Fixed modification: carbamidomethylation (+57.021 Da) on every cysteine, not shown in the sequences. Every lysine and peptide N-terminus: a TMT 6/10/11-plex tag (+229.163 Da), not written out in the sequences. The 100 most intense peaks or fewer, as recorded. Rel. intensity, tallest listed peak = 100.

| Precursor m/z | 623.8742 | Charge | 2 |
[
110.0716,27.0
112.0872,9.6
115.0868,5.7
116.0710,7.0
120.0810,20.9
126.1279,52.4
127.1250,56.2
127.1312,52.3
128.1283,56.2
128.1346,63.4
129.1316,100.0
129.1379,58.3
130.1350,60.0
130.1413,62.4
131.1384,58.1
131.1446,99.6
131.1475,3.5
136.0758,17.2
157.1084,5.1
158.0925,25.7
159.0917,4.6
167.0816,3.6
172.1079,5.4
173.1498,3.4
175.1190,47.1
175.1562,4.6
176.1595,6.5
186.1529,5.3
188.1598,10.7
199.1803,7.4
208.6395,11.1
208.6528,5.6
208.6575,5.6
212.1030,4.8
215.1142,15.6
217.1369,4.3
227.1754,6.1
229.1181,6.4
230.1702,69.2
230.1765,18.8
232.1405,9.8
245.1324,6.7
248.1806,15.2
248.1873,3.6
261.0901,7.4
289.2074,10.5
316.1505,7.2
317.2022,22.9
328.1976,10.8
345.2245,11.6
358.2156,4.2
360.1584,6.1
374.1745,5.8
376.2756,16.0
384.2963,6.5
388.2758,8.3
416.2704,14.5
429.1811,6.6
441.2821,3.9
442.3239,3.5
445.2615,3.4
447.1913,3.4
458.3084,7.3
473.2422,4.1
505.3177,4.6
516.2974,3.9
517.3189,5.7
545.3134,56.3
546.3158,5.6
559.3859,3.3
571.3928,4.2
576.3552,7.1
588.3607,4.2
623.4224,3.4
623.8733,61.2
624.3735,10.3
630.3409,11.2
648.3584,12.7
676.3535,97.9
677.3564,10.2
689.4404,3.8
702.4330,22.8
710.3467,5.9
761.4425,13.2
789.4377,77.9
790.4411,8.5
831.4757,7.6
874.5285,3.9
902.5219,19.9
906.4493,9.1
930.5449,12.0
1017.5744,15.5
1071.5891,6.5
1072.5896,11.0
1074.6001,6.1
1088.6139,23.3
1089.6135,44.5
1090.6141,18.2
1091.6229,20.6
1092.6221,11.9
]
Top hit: SVEMLILGR
Posterior probability: 99%
Competing matches: -
Error: +1.7 ppm | Bonds covered: 8 of 8 | Observed mass: 1245.734 Da | Order taken from the database: none
Ions assigned: 112.0872 (imm(R-NH3)); 126.1279 (reporter); 127.1250 (reporter); 127.1312 (reporter); 128.1283 (reporter); 128.1346 (reporter); 129.1316 (reporter); 129.1379 (reporter); 130.1350 (reporter); 130.1413 (reporter); 131.1384 (reporter); 131.1446 (reporter); 131.1475 (reporter); 157.1084 (y1-H2O); 158.0925 (y1-NH3); 175.1190 (y1); 199.1803 (internal LI-CO); 215.1142 (y2-NH3); 217.1369 (internal ML-CO); 227.1754 (internal LI); 229.1181 (internal VE); 230.1702 (cleaved tag); 232.1405 (y2); 245.1324 (internal ML); 261.0901 (internal EM); 289.2074 (a1); 317.2022 (b1); 328.1976 (y3-NH3); 345.2245 (y3); 358.2156 (internal MLI); 360.1584 (internal VEM); 374.1745 (internal EML); 388.2758 (a2); 416.2704 (b2); 441.2821 (y4-NH3); 458.3084 (y4); 473.2422 (internal VEML); 517.3189 (a3); 545.3134 (b3); 546.3158 (b3 iso1); 571.3928 (y5); 623.8733 (precursor²⁺); 624.3735 (precursor²⁺ iso1); 648.3584 (a4); 676.3535 (b4); 677.3564 (b4 iso1); 702.4330 (y6); 761.4425 (a5); 789.4377 (b5); 790.4411 (b5 iso1); 831.4757 (y7); 874.5285 (a6); 902.5219 (b6); 930.5449 (y8)

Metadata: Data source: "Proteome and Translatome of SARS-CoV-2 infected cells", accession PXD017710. This sample is of Homo sapiens origin. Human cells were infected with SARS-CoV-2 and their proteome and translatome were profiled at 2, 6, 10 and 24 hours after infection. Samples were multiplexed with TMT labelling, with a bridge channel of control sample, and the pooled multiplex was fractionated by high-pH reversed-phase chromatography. Conditions of this sample: run type: fraction series; material: cells; fraction: 6. Digestion protease: trypsin. The instrument in this experiment was Q Exactive HF; ions were fragmented by HCD.